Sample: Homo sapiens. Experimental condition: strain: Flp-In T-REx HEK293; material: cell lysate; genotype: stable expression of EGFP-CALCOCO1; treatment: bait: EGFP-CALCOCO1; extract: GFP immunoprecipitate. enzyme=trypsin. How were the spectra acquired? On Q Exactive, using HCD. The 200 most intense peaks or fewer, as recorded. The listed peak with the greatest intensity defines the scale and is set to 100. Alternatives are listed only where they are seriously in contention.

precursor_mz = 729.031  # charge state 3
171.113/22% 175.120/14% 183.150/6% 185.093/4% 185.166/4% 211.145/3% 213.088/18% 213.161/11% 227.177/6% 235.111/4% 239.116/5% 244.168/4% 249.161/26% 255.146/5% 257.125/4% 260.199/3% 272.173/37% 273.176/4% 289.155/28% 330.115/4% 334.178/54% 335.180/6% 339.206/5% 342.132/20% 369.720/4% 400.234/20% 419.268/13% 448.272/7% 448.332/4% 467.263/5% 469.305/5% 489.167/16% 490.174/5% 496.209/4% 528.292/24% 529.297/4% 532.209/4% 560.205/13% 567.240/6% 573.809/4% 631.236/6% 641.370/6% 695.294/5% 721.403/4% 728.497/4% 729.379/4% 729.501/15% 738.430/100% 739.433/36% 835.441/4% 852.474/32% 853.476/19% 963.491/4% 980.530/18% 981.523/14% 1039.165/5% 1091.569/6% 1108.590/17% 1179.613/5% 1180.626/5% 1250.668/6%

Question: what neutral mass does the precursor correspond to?
The calculation (m/z − 1.00728) × 3 returns 2184.071 Da.

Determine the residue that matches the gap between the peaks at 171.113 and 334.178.
The gap amounts to 163.065; the matching residue is tyrosine (Y) at residue mass 163.063.

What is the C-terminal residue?
R = arginine.

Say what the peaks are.
175.120 is y1; 272.173 is y2; 400.234 is y3; 528.292 is y4; 641.370 is y5; 738.430 is y6; 369.720 is y6^2; 852.474 is y7; 980.530 is y8; 1108.590 is y9; 1250.668 is y11; 171.113 is b2; 334.178 is b3; 255.146 is y2-NH3; 721.403 is y6-NH3; 835.441 is y7-NH3; 1091.569 is y9-NH3; 183.150 is internal IP-CO; 185.093 is internal PD-CO; 211.145 is internal IP; 213.088 is internal PD; 235.111 is internal AY; 257.125 is internal QQ; 339.206 is internal PLQ; 342.132 is internal PDE; 467.263 is internal PLQQ; 489.167 is internal PDEM[+15.9949]; 560.205 is internal PDEM[+15.9949]A; 273.176 is y2 M+1; 335.180 is b3 M+1; 490.174 is internal PDEM[+15.9949] M+1; 529.297 is y4 M+1; 739.433 is y6 M+1; 853.476 is y7 M+1

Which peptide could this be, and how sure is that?
VAYIPDEM[+15.9949]AAQQNPLQQPR
Estimated confidence: 99%

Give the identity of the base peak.
m/z 738.430: y6, the last 6 residues (PLQQPR), charge 1+.

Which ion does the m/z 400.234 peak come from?
The ion y3 accounts for m/z 400.234: the last 3 residues (QPR), charge 1+.